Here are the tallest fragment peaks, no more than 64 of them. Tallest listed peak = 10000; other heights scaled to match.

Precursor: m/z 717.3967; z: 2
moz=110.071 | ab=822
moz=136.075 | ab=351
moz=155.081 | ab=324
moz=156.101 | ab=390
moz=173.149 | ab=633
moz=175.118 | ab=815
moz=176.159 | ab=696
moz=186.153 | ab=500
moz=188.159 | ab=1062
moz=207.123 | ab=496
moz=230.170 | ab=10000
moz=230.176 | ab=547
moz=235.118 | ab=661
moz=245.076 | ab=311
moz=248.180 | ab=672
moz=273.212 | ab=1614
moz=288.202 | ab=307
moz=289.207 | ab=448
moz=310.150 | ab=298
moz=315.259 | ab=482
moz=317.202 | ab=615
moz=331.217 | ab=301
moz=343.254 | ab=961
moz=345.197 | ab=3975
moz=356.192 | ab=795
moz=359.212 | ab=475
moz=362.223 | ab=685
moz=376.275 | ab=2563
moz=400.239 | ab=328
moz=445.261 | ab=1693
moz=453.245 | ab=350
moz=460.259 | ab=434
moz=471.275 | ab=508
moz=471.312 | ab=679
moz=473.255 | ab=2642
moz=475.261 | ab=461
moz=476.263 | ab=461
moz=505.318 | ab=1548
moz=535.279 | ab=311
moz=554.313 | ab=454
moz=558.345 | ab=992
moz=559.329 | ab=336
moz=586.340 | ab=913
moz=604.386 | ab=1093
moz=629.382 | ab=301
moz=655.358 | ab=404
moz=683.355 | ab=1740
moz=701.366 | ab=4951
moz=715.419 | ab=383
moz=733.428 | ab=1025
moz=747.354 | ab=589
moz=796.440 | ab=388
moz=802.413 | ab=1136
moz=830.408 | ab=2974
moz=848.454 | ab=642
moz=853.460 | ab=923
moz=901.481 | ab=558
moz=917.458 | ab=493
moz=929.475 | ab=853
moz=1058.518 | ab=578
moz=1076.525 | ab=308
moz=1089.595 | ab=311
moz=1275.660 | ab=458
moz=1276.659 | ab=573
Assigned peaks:
whole tag	230.170
int. DE	245.076
a1	317.202
b1	345.197
y1	376.275
a2	445.261
b2	473.255
y2	505.318
a3	558.345
b3	586.340
y3	604.386
b4-H2O	683.355
b4	701.366
y4-H2O	715.419
y4	733.428
a5	802.413
b5	830.408
y5	848.454
a6	901.481
b6	929.475
b7	1058.518
y7	1089.595
Sequence: (tmt)-DQLDEVEK(tmt) [almost certain]
Chemical formula: C56[13C]8H106N12[15N]2O22 | Matched intensity: 64% | Backbone bonds with an ion: 7 of 7 | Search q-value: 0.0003 | Neutral mass: 1432.779 Da

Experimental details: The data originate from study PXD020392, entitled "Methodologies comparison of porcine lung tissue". The sample was sourced from Sus scrofa domesticus. Recorded for this sample: material: lung tissue; tmt mix: control and hydrogen sulfide inhalation lung samples; fraction: fraction 4. Digested with trypsin. Precursors were fragmented using HCD; instrument: Orbitrap Fusion Lumos.